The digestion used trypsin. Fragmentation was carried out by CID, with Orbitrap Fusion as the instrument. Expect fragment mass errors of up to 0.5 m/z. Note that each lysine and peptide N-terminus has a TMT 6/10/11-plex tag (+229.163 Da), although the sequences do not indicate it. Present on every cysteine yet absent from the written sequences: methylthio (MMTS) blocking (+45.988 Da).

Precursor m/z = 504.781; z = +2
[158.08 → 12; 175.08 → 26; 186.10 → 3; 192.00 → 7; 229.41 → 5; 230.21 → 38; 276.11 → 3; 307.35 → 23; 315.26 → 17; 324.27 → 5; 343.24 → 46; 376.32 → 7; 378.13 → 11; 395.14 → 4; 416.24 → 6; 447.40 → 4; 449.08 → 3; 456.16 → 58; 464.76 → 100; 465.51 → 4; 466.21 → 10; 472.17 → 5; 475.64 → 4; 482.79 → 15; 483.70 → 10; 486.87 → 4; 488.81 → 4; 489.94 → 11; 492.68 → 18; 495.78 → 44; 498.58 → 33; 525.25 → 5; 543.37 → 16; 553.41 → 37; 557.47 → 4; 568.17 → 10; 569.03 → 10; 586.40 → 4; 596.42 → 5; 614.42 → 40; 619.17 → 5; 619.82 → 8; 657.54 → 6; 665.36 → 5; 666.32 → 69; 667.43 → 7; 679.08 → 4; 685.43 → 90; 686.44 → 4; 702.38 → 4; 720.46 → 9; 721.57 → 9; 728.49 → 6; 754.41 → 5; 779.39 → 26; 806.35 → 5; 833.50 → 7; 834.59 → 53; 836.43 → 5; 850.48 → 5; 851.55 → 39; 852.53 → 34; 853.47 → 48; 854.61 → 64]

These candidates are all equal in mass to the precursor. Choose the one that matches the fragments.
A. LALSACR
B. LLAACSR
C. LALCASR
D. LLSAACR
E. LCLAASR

D, namely LLSAACR. Match counts for b and y ions: 8 for A, 6 for B, 4 for C, 12 for D and 5 for E.

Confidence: very strong, 99%
Fragment annotation: {"685.43": "b_5", "666.32": "y_6", "834.59": "b_6", "343.24": "b_1", "495.78": "parent-H2O(2+)", "614.42": "b_4", "553.41": "y_5", "175.08": "y_1", "315.26": "a_1", "543.37": "b_3", "158.08": "y_1-NH3", "378.13": "y_3-NH3", "466.21": "y_4", "596.42": "b_4-H2O", "395.14": "y_3", "586.40": "a_4", "686.44": "b_5 iso1", "449.08": "y_4-NH3"}